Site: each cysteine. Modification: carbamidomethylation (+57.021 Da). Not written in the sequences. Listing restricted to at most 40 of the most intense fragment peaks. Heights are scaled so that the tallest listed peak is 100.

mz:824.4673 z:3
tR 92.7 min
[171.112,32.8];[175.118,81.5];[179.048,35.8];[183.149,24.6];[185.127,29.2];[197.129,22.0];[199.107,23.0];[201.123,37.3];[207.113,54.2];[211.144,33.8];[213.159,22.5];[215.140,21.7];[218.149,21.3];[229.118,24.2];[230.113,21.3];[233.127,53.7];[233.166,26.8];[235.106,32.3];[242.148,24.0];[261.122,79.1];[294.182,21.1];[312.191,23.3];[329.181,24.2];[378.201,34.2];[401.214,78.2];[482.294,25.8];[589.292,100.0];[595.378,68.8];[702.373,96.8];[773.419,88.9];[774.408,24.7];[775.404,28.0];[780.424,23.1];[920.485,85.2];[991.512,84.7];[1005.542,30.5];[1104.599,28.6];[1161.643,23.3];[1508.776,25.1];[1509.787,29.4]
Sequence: GVVPTLIGILPYSGIAFALNEQAK [90%]
Error: -1.4 ppm | Matched intensity: 51% | Cleavages seen: 9 of 23 | Protein: Mitochondrial carrier protein (PHATRDRAFT_17794, B7FQH6) | Location: 163-186 | Order taken from the database: G1-L10, P11-S13, N20-Q22, A23-K24
Marked peaks: 201.123 y2-NH3, 218.149 y2, 242.148 internal GIA, 294.182 internal PTL-H2O, 312.191 internal PTL, 329.181 y3-NH3, 378.201 y7-H2O++, 482.294 internal PTLIG, 589.292 y5, 595.378 internal PTLIGI, 702.373 y6, 773.419 y7, 920.485 y8, 991.512 y9, 1104.599 y10, 1161.643 y11, 1508.776 y14, 1509.787 y14 13C

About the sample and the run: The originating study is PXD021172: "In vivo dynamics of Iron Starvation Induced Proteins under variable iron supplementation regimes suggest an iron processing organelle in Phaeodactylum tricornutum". Species: Phaeodactylum tricornutum. Sample conditions: material: cells. Enzymatic digestion was performed using trypsin. Spectrometer: Q Exactive Plus.